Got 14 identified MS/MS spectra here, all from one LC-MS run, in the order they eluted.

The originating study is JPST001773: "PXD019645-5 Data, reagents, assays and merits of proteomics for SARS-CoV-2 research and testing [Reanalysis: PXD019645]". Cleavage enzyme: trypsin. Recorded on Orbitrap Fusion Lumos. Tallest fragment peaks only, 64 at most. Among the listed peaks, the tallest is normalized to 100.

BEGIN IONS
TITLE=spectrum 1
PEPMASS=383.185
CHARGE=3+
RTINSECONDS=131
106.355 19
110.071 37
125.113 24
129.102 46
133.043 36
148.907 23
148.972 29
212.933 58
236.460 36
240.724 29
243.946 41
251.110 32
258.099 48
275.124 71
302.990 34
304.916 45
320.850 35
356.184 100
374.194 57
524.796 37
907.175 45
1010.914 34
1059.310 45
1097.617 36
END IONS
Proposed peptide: HHVPQQC[+57.0215]NK, highly likely, 90%
Theoretical neutral mass: 1146.5353 Da; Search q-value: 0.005
Annotated peaks: 110.071 -> imm H, 129.102 -> y1-18, 133.043 -> imm C(cam), 275.124 -> b2, 356.184 -> b3-18, 374.194 -> b3

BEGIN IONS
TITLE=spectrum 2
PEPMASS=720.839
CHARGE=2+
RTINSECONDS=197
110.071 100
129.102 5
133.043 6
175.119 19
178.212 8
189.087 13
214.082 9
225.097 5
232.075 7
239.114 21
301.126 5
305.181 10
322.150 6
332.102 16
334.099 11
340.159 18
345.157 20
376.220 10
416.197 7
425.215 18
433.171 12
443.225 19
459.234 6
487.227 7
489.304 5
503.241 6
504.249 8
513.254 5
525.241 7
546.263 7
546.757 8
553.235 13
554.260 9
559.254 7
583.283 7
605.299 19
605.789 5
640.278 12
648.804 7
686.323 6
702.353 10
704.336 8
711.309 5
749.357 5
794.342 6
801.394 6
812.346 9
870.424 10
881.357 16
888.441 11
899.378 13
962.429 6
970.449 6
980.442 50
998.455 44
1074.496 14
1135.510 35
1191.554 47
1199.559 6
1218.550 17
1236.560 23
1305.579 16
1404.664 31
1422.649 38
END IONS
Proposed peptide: GSSPSHSATSVHTSV, almost certain, 99%
Theoretical neutral mass: 1439.6641 Da; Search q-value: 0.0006
Annotated peaks: 110.071 -> imm H, 189.087 -> internal TS, 214.082 -> b3-18, 225.097 -> internal SH, 239.114 -> internal HT, 322.150 -> internal PSH, 425.215 -> y4-18, 443.225 -> y4, 504.249 -> y10-18(2+), 513.254 -> y10(2+), 525.241 -> a6, 553.235 -> b6, 559.254 -> b12-18(2+), 605.299 -> y12(2+), 648.804 -> y13(2+), 711.309 -> b8, 794.342 -> b9-18, 812.346 -> b9, 870.424 -> y9-18, 888.441 -> y9, 899.378 -> b10, 980.442 -> b11-18, 998.455 -> b11, 1135.510 -> b12, 1218.550 -> b13-18, 1236.560 -> b13, 1305.579 -> b14-18

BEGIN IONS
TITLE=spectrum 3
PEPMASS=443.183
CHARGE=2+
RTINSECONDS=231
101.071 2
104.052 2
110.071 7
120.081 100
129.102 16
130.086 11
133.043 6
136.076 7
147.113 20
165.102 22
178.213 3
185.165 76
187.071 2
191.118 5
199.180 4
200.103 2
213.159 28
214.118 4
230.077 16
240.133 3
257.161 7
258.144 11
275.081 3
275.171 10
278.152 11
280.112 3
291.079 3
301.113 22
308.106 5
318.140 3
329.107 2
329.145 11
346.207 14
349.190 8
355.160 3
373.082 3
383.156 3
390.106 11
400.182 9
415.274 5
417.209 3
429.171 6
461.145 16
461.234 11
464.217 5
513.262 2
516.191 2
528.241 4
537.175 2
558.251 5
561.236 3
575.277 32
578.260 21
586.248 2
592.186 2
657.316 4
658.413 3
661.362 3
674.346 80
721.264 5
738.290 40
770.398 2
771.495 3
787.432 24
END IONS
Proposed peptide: FC[+57.0215]NDAMK, almost certain, 99%
Theoretical neutral mass: 884.3521 Da; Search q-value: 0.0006
Annotated peaks: 104.052 -> imm M, 120.081 -> imm F, 129.102 -> y1-18, 130.086 -> y1-17, 133.043 -> imm C(cam), 147.113 -> y1, 278.152 -> y2, 280.112 -> a2, 301.113 -> internal NDA, 308.106 -> b2, 349.190 -> y3, 390.106 -> internal C[+57.0215]ND, 461.145 -> internal C[+57.0215]NDA, 464.217 -> y4, 537.175 -> b4, 561.236 -> y5-17, 578.260 -> y5, 721.264 -> y6-17, 738.290 -> y6

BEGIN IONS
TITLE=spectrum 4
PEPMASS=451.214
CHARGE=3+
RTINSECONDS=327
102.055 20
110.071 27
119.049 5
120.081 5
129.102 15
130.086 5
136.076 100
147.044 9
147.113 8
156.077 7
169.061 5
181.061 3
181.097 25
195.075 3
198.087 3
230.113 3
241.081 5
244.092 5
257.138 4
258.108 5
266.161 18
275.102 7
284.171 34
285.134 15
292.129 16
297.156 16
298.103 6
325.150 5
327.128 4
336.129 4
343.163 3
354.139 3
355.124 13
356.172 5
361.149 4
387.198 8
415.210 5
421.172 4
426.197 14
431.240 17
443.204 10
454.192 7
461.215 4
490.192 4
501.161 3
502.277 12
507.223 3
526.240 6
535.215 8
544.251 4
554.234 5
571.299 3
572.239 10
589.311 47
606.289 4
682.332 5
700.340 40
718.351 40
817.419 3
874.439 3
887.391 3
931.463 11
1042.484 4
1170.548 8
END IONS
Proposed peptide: YQEGGVESAFHK, almost certain, 99%
Theoretical neutral mass: 1350.6204 Da; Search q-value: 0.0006
Annotated peaks: 102.055 -> imm E, 110.071 -> imm H, 120.081 -> imm F, 129.102 -> y1-18, 130.086 -> y1-17, 136.076 -> imm Y, 147.113 -> y1, 230.113 -> internal QE-28, 244.092 -> internal EGG, 257.138 -> internal FH-28, 258.108 -> internal QE, 266.161 -> y2-18, 275.102 -> b2-17, 284.171 -> y2, 285.134 -> internal FH, 292.129 -> b2, 343.163 -> internal EGGV, 356.172 -> internal AFH, 421.172 -> b3, 431.240 -> y3, 443.204 -> internal SAFH, 502.277 -> y4, 507.223 -> a5, 535.215 -> b5, 571.299 -> y5-18, 589.311 -> y5, 700.340 -> y6-18, 718.351 -> y6, 817.419 -> y7, 874.439 -> y8, 931.463 -> y9, 1170.548 -> y11-18

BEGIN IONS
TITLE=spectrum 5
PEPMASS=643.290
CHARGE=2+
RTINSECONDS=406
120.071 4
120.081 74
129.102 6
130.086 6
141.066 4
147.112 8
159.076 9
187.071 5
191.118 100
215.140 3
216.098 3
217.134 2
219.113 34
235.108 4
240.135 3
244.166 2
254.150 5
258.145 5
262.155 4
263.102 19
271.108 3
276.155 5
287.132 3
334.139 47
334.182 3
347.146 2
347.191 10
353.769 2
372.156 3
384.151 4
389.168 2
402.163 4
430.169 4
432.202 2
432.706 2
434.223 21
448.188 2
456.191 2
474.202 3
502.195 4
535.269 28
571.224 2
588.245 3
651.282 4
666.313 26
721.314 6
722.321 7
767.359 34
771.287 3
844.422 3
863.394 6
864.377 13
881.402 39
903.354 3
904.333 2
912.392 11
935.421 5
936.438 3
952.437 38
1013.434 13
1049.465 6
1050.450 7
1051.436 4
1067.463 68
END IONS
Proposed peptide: AFDANTMTSAEK, almost certain, 99%
Theoretical neutral mass: 1284.5656 Da; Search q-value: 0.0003
Annotated peaks: 120.081 -> imm F, 129.102 -> y1-18, 130.086 -> y1-17, 141.066 -> internal SA-18, 147.112 -> y1, 159.076 -> internal SA, 187.071 -> internal DA, 191.118 -> a2, 216.098 -> internal NT, 219.113 -> b2, 235.108 -> internal FD-28, 258.145 -> y2-18, 263.102 -> internal FD, 276.155 -> y2, 287.132 -> internal ANT, 334.139 -> b3, 347.191 -> y3, 389.168 -> internal TSAE, 402.163 -> internal DANT, 432.202 -> y8-18(2+), 432.706 -> y8-18(2+)+i, 434.223 -> y4, 448.188 -> internal NTMT, 502.195 -> b5-17, 535.269 -> y5, 666.313 -> y6, 767.359 -> y7, 863.394 -> y8-18, 864.377 -> y8-17, 881.402 -> y8, 935.421 -> y9-17, 952.437 -> y9, 1049.465 -> y10-18, 1067.463 -> y10

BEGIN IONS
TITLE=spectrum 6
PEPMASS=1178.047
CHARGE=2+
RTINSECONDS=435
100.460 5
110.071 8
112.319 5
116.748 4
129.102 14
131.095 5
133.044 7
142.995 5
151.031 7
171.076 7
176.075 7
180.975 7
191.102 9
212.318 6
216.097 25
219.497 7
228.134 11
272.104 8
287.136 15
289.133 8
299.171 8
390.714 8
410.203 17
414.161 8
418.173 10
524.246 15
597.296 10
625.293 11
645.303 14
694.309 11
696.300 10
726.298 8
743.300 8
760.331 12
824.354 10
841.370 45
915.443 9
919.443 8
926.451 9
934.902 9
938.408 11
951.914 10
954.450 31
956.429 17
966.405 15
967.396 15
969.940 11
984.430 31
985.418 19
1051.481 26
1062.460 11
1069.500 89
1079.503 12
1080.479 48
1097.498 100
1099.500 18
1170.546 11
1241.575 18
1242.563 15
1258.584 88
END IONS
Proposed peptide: C[+57.0215]KENLDSHLPPSQNTSELNTA, highly likely, 90%
Theoretical neutral mass: 2354.0809 Da; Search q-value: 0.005
Annotated peaks: 110.071 -> imm H, 133.044 -> a1, 191.102 -> y2, 216.097 -> internal SQ, 228.134 -> internal NL, 272.104 -> b2-17, 287.136 -> y3-18, 289.133 -> b2, 410.203 -> internal PPSQ, 418.173 -> b3, 524.246 -> internal PPSQN, 625.293 -> internal PPSQNT, 645.303 -> b5, 743.300 -> b6-17, 760.331 -> b6, 956.429 -> a8, 966.405 -> b8-18, 967.396 -> b8-17, 984.430 -> b8, 1079.503 -> b9-18, 1080.479 -> b9-17, 1097.498 -> b9, 1241.575 -> y12-17, 1258.584 -> y12

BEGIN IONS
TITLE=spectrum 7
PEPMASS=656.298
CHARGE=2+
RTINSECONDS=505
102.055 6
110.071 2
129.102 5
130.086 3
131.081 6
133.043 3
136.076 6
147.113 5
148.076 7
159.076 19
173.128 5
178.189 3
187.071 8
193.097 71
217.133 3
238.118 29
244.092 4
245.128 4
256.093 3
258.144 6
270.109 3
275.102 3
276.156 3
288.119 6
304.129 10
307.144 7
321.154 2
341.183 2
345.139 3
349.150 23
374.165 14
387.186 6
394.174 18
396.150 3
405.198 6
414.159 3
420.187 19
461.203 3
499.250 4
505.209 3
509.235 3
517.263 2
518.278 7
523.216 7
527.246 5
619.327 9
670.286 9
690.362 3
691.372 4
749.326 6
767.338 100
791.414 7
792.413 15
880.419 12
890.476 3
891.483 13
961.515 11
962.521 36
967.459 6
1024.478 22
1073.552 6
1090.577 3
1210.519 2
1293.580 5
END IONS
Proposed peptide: TGEGSLPFESC[+57.0215]K, almost certain, 99%
Theoretical neutral mass: 1310.5813 Da; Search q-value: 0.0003
Annotated peaks: 102.055 -> imm E, 129.102 -> y1-18, 130.086 -> y1-17, 131.081 -> a2, 133.043 -> imm C(cam), 147.113 -> y1, 159.076 -> b2, 244.092 -> internal GEG, 258.144 -> internal GSL, 270.109 -> b3-18, 288.119 -> b3, 307.144 -> y2, 345.139 -> b4, 387.186 -> internal EGSL, 394.174 -> y3, 414.159 -> b5-18, 461.203 -> internal PFES, 505.209 -> y4-18, 523.216 -> y4, 527.246 -> b6-18, 670.286 -> y5, 749.326 -> y6-18, 767.338 -> y6, 880.419 -> y7, 967.459 -> y8, 1024.478 -> y9

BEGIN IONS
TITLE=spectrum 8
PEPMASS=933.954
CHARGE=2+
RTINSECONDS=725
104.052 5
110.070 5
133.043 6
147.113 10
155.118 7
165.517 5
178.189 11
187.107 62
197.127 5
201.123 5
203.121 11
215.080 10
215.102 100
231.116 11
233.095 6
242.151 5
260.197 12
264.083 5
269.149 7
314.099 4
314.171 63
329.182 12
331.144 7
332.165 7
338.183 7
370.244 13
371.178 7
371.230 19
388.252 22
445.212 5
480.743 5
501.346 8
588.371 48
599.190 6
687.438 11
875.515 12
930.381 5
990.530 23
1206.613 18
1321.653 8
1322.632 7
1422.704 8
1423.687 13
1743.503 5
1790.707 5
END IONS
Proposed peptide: DVVMTDSEDSTVSIQIK, almost certain, 99%
Theoretical neutral mass: 1865.8928 Da; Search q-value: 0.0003
Annotated peaks: 104.052 -> imm M, 147.113 -> y1, 187.107 -> a2, 201.123 -> internal TV, 203.121 -> internal VM-28, 215.102 -> b2, 231.116 -> internal VM, 233.095 -> internal MT, 242.151 -> internal IQ, 260.197 -> y2, 314.171 -> b3, 329.182 -> internal SIQ, 332.165 -> internal VMT, 370.244 -> y3-18, 371.230 -> y3-17, 388.252 -> y3, 445.212 -> b4, 501.346 -> y4, 588.371 -> y5, 687.438 -> y6, 875.515 -> y8, 990.530 -> y9, 1206.613 -> y11, 1321.653 -> y12, 1422.704 -> y13

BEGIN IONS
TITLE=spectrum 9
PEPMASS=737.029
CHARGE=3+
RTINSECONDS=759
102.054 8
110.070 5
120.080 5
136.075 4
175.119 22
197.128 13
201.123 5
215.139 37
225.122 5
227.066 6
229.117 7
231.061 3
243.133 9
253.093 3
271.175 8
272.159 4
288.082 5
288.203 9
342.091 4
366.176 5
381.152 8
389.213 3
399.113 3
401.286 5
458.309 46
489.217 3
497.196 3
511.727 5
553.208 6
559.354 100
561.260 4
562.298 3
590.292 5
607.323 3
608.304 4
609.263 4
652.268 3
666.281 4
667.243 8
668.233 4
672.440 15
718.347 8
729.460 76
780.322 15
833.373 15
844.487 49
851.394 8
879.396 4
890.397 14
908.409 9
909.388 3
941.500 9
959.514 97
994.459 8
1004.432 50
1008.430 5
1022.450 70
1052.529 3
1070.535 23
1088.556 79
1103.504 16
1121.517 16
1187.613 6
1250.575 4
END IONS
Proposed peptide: EILDHQDGNVEDDGLTGLLR, almost certain, 99%
Theoretical neutral mass: 2208.0659 Da; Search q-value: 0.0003
Annotated peaks: 102.054 -> a1, 110.070 -> imm H, 175.119 -> y1, 201.123 -> internal LD-28, 215.139 -> a2, 225.122 -> b2-18, 229.117 -> internal LD, 231.061 -> internal DD, 243.133 -> b2, 253.093 -> internal DH, 271.175 -> y2-17, 272.159 -> internal GLT, 288.082 -> internal DDG, 288.203 -> y2, 366.176 -> internal LDH, 381.152 -> internal DHQ, 401.286 -> y3, 458.309 -> y4, 511.727 -> b9(2+), 559.354 -> y5, 561.260 -> b10(2+), 590.292 -> b5-18, 608.304 -> b5, 672.440 -> y6, 718.347 -> b6-18, 729.460 -> y7, 833.373 -> b7-18, 844.487 -> y8, 851.394 -> b7, 890.397 -> b8-18, 908.409 -> b8, 941.500 -> y9-18, 959.514 -> y9, 994.459 -> a9, 1004.432 -> b9-18, 1022.450 -> b9, 1070.535 -> y10-18, 1088.556 -> y10, 1103.504 -> b10-18, 1121.517 -> b10, 1187.613 -> y11, 1250.575 -> b11

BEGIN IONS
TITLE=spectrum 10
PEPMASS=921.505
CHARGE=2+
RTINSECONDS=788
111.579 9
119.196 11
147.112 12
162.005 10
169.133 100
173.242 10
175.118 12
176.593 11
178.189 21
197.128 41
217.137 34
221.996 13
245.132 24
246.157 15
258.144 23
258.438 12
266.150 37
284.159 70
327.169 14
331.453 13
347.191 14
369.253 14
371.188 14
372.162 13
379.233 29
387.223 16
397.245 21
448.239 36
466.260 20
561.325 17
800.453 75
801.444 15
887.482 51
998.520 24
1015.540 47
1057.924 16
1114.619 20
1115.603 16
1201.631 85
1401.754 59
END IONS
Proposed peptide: LMPVSLSVQSPAALTAEK, almost certain, 99%
Theoretical neutral mass: 1840.9968 Da; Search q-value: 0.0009
Annotated peaks: 147.112 -> y1, 169.133 -> internal PV-28, 197.128 -> internal PV, 217.137 -> a2, 245.132 -> b2, 258.144 -> y2-18, 266.150 -> internal PVS-18, 284.159 -> internal PVS, 347.191 -> y3, 387.223 -> internal VSLS, 397.245 -> internal PVSL, 448.239 -> y4, 561.325 -> y5, 800.453 -> y8, 887.482 -> y9, 998.520 -> y10-17, 1015.540 -> y10, 1114.619 -> y11, 1201.631 -> y12, 1401.754 -> y14

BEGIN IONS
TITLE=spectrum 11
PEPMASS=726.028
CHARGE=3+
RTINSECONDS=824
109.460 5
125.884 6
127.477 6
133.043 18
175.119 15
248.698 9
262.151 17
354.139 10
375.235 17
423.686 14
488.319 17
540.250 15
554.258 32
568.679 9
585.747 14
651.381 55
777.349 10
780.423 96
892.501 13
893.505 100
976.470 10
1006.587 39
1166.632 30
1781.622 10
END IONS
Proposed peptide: ISHESPGSSQC[+57.0215]LLEYLLSR, almost certain, 99%
Theoretical neutral mass: 2175.0630 Da; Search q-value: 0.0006
Annotated peaks: 133.043 -> imm C(cam), 175.119 -> y1, 262.151 -> y2, 354.139 -> internal SHE, 375.235 -> y3, 488.319 -> y4, 554.258 -> b5, 585.747 -> b11(2+), 651.381 -> y5, 777.349 -> b8-18, 780.423 -> y6, 893.505 -> y7, 1006.587 -> y8, 1166.632 -> y9

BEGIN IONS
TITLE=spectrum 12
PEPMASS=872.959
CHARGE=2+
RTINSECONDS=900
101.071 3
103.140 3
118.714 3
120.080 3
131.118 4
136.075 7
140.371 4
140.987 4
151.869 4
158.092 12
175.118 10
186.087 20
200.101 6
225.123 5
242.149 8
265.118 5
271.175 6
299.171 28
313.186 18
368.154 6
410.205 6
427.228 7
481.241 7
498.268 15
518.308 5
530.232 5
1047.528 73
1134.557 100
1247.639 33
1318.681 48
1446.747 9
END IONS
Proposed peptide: NALQAISPATMEVLMR, almost certain, 99%
Theoretical neutral mass: 1743.9012 Da; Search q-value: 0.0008
Annotated peaks: 101.071 -> imm Q, 158.092 -> a2, 175.118 -> y1, 186.087 -> b2, 200.101 -> internal QA, 242.149 -> internal LQ, 271.175 -> a3, 299.171 -> b3, 313.186 -> internal ALQ, 410.205 -> b4-17, 427.228 -> b4, 481.241 -> b5-17, 498.268 -> b5, 518.308 -> y4, 1047.528 -> y9, 1134.557 -> y10, 1247.639 -> y11, 1318.681 -> y12, 1446.747 -> y13

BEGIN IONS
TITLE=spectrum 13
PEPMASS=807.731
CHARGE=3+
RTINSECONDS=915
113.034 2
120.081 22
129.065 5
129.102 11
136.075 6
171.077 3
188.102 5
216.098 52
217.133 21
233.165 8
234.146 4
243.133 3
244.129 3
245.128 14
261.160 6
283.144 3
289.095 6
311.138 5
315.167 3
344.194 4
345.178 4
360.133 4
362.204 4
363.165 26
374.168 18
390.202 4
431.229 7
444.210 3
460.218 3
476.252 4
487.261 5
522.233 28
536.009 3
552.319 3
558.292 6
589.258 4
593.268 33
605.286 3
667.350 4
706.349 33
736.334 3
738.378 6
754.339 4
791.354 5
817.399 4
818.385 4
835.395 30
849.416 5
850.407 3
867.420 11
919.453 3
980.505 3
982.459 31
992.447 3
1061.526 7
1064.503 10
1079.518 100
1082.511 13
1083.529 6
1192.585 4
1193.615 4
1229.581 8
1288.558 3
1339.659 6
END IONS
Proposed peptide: TNFIEADKYFLPFELAC[+57.0215]QSK, almost certain, 99%
Theoretical neutral mass: 2420.1722 Da; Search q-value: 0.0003
Annotated peaks: 120.081 -> imm F, 129.102 -> y1-18, 136.075 -> imm Y, 188.102 -> a2, 216.098 -> b2, 217.133 -> internal PF-28, 233.165 -> internal FI-28, 234.146 -> y2, 243.133 -> internal IE, 244.129 -> internal DK, 245.128 -> internal PF, 261.160 -> internal FI, 283.144 -> internal YF-28, 289.095 -> internal C[+57.0215]Q, 311.138 -> internal YF, 315.167 -> internal ADK, 344.194 -> y3-18, 345.178 -> y3-17, 360.133 -> internal AC[+57.0215]Q, 362.204 -> y3, 363.165 -> b3, 374.168 -> internal PFE, 390.202 -> internal FIE, 444.210 -> internal EADK, 476.252 -> b4, 522.233 -> y4, 552.319 -> internal KYFL, 558.292 -> internal PFELA, 593.268 -> y5, 605.286 -> b5, 706.349 -> y6, 791.354 -> b7, 817.399 -> y7-18, 835.395 -> y7, 849.416 -> b14-18(2+), 919.453 -> b8, 982.459 -> y8, 1064.503 -> b9-18, 1079.518 -> y9, 1082.511 -> b9, 1192.585 -> y10, 1229.581 -> b10, 1339.659 -> y11

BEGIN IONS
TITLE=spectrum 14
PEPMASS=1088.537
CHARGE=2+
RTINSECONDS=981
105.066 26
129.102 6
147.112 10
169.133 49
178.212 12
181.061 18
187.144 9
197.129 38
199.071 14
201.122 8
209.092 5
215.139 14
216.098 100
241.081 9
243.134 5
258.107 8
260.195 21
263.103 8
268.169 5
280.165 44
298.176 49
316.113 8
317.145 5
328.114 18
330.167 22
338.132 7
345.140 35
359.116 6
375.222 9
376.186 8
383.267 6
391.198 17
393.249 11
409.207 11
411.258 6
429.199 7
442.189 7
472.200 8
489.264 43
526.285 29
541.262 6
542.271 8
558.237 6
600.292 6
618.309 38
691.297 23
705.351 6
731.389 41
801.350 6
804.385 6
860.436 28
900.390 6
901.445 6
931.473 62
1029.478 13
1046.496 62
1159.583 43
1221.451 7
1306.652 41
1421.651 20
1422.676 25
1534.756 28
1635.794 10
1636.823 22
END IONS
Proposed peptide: SQEPVTLDFLDAELENDIK, almost certain, 99%
Theoretical neutral mass: 2175.0583 Da; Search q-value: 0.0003
Annotated peaks: 129.102 -> y1-18, 147.112 -> y1, 169.133 -> internal PV-28, 187.144 -> internal TL-28, 197.129 -> internal PV, 199.071 -> b2-17, 201.122 -> internal VT, 215.139 -> internal TL, 216.098 -> b2, 243.134 -> internal EL, 258.107 -> internal QE, 260.195 -> y2, 263.103 -> internal DF, 280.165 -> internal PVT-18, 298.176 -> internal PVT, 316.113 -> internal DAE, 317.145 -> a3, 328.114 -> b3-17, 330.167 -> internal TLD, 345.140 -> b3, 359.116 -> internal END, 375.222 -> y3, 376.186 -> internal LDF, 411.258 -> internal PVTL, 429.199 -> internal LDAE, 442.189 -> b4, 472.200 -> internal LEND, 489.264 -> y4, 526.285 -> internal PVTLD, 541.262 -> b5, 600.292 -> y5-18, 618.309 -> y5, 731.389 -> y6, 860.436 -> y7, 931.473 -> y8, 1029.478 -> y9-17, 1046.496 -> y9, 1159.583 -> y10, 1306.652 -> y11, 1534.756 -> y13, 1635.794 -> y14